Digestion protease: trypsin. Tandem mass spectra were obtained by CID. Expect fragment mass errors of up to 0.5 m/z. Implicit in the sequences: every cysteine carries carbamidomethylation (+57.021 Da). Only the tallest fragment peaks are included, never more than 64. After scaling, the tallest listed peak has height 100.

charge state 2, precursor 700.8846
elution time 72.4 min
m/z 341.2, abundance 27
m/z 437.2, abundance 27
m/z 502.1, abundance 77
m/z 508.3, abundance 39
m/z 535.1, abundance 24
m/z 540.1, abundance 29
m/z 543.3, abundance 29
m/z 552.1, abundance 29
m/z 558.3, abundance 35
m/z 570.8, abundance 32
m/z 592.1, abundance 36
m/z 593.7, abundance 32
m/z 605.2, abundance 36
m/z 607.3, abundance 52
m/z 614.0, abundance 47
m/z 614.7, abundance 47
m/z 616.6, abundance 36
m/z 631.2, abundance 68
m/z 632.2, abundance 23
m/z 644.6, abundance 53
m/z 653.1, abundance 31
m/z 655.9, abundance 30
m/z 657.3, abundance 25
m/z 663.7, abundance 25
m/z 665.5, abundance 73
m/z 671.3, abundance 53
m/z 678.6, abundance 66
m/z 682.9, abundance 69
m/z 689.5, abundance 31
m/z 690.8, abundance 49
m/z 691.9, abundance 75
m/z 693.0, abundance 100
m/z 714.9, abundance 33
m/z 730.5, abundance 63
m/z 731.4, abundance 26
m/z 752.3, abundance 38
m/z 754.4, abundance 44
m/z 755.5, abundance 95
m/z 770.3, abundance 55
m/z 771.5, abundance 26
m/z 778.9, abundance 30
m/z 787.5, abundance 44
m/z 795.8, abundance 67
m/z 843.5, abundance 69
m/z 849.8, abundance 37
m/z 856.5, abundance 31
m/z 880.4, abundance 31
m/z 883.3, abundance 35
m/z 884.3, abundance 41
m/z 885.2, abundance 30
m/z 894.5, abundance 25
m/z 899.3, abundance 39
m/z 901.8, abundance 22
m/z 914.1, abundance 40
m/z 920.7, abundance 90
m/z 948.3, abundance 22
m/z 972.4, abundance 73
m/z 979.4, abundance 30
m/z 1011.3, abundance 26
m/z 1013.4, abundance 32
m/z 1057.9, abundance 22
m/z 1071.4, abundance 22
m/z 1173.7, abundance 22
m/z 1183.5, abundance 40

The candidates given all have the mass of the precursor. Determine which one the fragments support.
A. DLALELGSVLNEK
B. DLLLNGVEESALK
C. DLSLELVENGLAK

C
Matched ions (b and y): 2 for A, 0 for B and 12 for C.

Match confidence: 99%
Fragment ions: y_5+ 502.1, b_5-H2O+ 540.1, y_10++ 543.3, b_5+ 558.3, y_6+ 631.2, y_6+ iso1 632.2, b_6+ 671.3, precursor-H2O++ 691.9, y_7+ 730.5, y_7+ iso1 731.4, b_7-H2O+ 752.3, b_7+ 770.3, b_7+ iso1 771.5, y_8+ 843.5, b_8+ 899.3, y_9+ 972.4, b_9+ 1013.4, b_11+ 1183.5